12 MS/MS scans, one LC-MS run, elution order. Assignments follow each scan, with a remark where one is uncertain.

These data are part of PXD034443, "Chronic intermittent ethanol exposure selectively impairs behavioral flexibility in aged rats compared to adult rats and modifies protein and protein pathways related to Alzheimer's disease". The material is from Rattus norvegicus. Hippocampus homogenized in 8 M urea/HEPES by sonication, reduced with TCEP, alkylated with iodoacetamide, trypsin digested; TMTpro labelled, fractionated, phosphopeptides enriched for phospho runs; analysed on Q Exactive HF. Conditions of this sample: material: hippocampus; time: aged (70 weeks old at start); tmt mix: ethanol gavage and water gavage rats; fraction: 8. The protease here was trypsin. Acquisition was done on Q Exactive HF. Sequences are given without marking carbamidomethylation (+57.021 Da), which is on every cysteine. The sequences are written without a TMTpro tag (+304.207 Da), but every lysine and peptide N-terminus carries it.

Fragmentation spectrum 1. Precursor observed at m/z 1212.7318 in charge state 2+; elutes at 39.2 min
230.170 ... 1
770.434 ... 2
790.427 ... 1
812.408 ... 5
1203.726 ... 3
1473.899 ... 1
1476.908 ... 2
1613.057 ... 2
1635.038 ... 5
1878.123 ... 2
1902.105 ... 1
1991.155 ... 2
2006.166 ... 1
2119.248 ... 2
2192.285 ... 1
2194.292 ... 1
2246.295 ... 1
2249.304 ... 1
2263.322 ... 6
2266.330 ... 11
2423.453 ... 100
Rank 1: LEAGDKKPEAK plus a sodium ion in place of a proton (+21.982 Da), site not determined (confidence 40%)
Neutral mass: 2423.449 Da
Peak identities: 1613.057 (y_6); 1878.123 (y_9); 812.408 (b_5); 1203.726 (prec-H2O++)

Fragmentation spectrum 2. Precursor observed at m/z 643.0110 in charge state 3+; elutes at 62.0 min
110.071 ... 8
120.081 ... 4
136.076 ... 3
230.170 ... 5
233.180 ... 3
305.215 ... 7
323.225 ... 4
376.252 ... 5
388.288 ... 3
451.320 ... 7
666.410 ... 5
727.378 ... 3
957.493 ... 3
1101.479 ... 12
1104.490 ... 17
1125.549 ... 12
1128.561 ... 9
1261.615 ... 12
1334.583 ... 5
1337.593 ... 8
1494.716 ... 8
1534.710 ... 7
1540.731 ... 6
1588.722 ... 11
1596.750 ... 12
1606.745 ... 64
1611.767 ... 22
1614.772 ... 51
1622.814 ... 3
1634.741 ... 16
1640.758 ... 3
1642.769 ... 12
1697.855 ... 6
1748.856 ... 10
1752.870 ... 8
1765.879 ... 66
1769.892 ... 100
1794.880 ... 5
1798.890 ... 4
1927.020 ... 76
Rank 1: AFNGYLGPDQSK + a sodium ion in place of a proton (+21.982 Da) (site open) (confidence 30%)
Neutral mass: 1926.011 Da
Peak identities: 451.320 (y_1); 666.410 (y_3); 957.493 (y_6); 376.252 (b_1); 1261.615 (b_9); 1927.020 (prec); 120.081 (imm. F); 136.076 (imm. Y); 305.215 (whole tag)

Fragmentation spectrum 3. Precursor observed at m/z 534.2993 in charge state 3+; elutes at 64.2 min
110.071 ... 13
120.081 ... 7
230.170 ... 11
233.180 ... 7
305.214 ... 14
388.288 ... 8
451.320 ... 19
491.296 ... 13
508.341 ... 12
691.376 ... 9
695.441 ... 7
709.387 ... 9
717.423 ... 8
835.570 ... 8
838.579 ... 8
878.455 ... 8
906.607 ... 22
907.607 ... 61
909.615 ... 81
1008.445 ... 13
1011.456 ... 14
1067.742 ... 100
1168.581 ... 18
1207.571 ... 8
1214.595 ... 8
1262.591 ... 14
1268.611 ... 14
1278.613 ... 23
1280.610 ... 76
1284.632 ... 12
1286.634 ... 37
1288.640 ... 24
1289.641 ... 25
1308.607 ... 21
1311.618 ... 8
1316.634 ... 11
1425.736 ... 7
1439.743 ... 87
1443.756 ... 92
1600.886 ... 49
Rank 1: unidentified
Neutral mass: 1599.876 Da

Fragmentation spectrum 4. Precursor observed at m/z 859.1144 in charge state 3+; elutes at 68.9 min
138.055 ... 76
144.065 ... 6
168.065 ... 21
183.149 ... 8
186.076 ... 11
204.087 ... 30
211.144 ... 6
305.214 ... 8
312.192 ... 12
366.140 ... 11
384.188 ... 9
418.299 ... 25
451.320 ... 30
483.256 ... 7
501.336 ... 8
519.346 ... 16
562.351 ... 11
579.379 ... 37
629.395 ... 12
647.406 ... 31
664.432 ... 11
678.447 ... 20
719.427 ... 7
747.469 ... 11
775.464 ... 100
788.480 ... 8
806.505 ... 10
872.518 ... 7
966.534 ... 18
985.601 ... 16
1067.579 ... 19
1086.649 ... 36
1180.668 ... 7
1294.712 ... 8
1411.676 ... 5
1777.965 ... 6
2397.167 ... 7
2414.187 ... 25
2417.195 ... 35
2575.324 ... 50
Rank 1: TVFEALQAPACHENMVK plus a sodium ion in place of a proton (+21.982 Da), site not determined (confidence 35%) or VGCFDPYSDDPRLGIQK (confidence 10%)
Neutral mass: 2574.321 Da
Peak identities, taking the likeliest candidate: 451.320 (y_1); 1411.676 (y_9); 2575.324 (prec); 305.214 (whole tag)

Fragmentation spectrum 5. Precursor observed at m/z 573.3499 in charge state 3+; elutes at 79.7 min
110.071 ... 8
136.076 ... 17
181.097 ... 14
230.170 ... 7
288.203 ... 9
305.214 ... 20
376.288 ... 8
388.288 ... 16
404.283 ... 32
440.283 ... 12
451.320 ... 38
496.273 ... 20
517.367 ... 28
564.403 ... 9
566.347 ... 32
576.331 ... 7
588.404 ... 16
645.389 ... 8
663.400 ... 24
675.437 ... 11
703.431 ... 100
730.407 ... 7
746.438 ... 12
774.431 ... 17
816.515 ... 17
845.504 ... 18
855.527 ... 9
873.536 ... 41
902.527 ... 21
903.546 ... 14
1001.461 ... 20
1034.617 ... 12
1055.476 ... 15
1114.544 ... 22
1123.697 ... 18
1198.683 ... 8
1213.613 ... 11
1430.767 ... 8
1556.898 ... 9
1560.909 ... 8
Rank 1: no peptide assigned
Neutral mass: 1717.028 Da

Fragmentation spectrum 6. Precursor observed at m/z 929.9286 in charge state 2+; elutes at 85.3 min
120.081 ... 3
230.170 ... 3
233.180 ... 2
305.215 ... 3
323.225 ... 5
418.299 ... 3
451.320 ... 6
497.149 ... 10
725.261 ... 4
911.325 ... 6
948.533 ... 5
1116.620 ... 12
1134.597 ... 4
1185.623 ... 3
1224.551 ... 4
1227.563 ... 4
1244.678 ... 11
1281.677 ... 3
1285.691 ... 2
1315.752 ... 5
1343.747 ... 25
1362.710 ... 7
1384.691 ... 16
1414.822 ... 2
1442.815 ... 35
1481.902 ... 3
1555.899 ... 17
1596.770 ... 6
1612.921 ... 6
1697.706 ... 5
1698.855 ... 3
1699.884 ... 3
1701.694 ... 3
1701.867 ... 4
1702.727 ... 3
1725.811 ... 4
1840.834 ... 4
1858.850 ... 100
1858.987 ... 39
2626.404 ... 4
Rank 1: LSTNIDADLDPDED and a sodium ion in place of a proton (+21.982 Da), position not fixed by the fragments (confidence 40%)
Neutral mass: 1857.843 Da
Peak identities: 497.149 (y_4); 725.261 (y_6); 911.325 (y_8); 418.299 (b_1); 948.533 (b_6); 1134.597 (b_8); 1362.710 (b_10); 1596.770 (b_12); 1725.811 (b_13); 1858.850 (prec); 305.215 (whole tag)

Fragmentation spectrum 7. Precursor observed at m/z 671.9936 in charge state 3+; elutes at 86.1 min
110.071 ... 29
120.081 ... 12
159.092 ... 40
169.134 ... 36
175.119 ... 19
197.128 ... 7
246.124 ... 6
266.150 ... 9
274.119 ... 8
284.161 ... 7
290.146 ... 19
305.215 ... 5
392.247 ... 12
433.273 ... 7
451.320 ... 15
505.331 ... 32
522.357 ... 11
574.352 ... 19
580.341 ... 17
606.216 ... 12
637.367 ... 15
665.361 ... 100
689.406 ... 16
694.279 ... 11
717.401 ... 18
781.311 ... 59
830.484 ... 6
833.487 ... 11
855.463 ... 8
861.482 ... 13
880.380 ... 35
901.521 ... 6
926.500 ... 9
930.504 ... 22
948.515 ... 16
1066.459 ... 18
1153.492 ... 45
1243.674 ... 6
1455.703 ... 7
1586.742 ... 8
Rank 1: SLCPVSWVSAW(+31.99)DDR (confidence 85%)
Error: +0.2 ppm
Neutral mass: 2012.959 Da
Order not fixed by the main ion series: P4-V5, A10-D12
Peak identities: 175.119 (y_1); 290.146 (y_2); 694.279 (y_5); 781.311 (y_6); 880.380 (y_7); 1066.459 (y_8); 1153.492 (y_9); 392.247 (b_1); 505.331 (b_2); 665.361 (b_3); 861.482 (b_5); 948.515 (b_6); 606.216 (y_4-NH3); 930.504 (b_6-H2O); 637.367 (a_3); 833.487 (a_5); 169.134 (int PV-CO); 197.128 (int PV); 246.124 (int SW-CO); 266.150 (int PVS-H2O); 274.119 (int SW); 284.161 (int PVS); 159.092 (imm. W); 305.215 (whole tag)

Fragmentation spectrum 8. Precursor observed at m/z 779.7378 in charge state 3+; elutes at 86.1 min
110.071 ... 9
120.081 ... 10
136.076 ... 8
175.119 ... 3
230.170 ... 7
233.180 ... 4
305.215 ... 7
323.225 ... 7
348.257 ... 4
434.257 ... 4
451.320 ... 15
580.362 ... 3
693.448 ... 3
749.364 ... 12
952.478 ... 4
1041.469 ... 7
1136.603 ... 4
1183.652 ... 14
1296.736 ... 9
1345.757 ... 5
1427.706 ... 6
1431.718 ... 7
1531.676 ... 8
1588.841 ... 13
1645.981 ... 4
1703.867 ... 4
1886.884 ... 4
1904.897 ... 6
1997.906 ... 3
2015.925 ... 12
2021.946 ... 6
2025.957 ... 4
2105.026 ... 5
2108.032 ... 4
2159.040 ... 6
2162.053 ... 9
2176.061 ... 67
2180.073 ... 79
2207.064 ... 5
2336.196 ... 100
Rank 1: EAEDYELPEEILEK plus a sodium ion in place of a proton (+21.982 Da), site not determined (confidence 90%)
Organism: Rattus norvegicus
Neutral mass: 2336.192 Da
Peak identities: 451.320 (y_1); 580.362 (y_2); 693.448 (y_3); 1183.652 (y_7); 1296.736 (y_8); 1588.841 (y_10); 1703.867 (y_11); 952.478 (y_13++); 434.257 (b_1); 749.364 (b_4); 1041.469 (b_6); 1531.676 (b_10); 1886.884 (b_13); 136.076 (imm. Y); 305.215 (whole tag)

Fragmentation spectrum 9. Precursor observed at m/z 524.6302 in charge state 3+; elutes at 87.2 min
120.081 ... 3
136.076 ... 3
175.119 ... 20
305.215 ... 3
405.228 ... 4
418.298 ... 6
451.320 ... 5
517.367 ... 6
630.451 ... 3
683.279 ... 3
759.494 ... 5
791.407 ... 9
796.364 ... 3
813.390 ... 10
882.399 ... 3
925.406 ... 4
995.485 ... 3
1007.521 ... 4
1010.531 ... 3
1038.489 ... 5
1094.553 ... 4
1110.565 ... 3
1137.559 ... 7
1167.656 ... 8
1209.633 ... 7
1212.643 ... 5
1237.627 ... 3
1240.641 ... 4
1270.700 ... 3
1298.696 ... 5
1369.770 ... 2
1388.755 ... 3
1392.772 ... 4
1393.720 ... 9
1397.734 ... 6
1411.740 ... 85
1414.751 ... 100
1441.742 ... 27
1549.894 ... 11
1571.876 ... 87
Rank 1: LVLELSGEMVR and a sodium ion in place of a proton (+21.982 Da), position not fixed by the fragments (confidence 90%)
Neutral mass: 1570.869 Da
Peak identities: 175.119 (y_1); 405.228 (y_3); 791.407 (y_7); 418.298 (b_1); 517.367 (b_2); 630.451 (b_3); 1167.656 (b_8); 1298.696 (b_9); 925.406 (y_8-NH3); 1038.489 (y_9-NH3); 1137.559 (y_10-NH3); 1270.700 (a_9); 1571.876 (prec); 305.215 (whole tag)

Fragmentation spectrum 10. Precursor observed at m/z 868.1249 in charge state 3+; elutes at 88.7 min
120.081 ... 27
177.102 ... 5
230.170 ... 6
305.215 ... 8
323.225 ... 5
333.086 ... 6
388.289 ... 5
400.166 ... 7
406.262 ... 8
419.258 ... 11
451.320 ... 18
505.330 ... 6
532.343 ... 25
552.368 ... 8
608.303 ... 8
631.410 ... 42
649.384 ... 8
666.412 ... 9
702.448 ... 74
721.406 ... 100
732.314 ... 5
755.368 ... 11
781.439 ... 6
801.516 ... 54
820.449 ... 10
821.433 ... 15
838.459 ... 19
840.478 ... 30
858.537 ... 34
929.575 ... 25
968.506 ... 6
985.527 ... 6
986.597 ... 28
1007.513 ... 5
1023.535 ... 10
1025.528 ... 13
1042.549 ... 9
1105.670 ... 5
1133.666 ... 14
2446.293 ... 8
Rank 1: unknown
Neutral mass: 2601.353 Da

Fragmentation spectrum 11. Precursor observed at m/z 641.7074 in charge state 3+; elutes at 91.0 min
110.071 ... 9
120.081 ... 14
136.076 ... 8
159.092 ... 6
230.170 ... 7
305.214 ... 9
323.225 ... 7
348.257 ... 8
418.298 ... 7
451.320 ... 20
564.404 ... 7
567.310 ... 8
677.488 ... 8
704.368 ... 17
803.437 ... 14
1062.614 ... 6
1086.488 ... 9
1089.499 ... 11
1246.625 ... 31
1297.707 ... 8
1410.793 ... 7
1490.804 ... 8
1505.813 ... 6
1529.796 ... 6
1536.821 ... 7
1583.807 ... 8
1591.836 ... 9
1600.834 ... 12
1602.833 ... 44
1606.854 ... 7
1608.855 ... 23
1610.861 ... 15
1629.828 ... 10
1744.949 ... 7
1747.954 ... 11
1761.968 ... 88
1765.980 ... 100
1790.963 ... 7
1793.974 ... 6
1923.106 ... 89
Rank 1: LNSIEFTDIIK + a sodium ion in place of a proton (+21.982 Da) (site open) (confidence 40%)
Neutral mass: 1922.100 Da
Peak identities: 451.320 (y_1); 564.404 (y_2); 677.488 (y_3); 1062.614 (y_6); 1505.813 (y_10); 418.298 (b_1); 1246.625 (b_8); 1923.106 (prec); 120.081 (imm. F); 305.214 (whole tag)

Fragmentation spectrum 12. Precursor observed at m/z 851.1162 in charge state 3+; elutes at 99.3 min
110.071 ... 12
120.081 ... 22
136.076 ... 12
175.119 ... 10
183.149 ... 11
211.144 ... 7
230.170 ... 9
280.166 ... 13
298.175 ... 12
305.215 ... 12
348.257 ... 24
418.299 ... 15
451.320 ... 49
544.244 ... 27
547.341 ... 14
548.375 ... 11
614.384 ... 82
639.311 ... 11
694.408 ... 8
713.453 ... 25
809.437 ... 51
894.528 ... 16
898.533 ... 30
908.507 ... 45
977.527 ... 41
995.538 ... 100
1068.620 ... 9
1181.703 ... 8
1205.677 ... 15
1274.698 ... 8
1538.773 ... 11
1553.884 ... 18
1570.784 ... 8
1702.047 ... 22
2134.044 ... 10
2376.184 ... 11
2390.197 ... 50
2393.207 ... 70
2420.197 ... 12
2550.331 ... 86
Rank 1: unassigned
Neutral mass: 2550.327 Da